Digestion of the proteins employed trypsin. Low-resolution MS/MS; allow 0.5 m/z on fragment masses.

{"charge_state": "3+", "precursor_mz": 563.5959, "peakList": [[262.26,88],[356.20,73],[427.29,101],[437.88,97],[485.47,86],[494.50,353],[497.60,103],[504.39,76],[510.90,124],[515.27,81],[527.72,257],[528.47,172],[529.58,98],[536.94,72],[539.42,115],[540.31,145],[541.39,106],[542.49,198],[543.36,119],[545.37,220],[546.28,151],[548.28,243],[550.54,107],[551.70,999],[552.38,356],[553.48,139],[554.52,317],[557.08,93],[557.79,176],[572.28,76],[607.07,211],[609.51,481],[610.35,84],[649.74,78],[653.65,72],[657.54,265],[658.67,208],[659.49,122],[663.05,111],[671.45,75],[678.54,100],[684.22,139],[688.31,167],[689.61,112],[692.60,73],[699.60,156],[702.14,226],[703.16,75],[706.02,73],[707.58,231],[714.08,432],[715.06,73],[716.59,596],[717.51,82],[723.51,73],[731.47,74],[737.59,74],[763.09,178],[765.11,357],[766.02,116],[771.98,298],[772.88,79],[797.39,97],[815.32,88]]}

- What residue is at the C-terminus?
  K = lysine.

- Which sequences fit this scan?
  C(+57.02)PDVDDLWEFHKK
Probability: 99%
Other possibilities: none in contention

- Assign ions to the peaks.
  y6^2 at 437.88 | y7^2 at 494.50 | y8^2 at 551.70 | parent-H2O^3 at 557.79 | y9^2 at 609.51 | y5-NH3 at 671.45 | y5 at 688.31 | b6 at 702.14 | b6 isotope at 703.16 | y11^2 at 716.59 | y12^2 at 765.11 | b12^2 at 771.98 | b7 at 815.32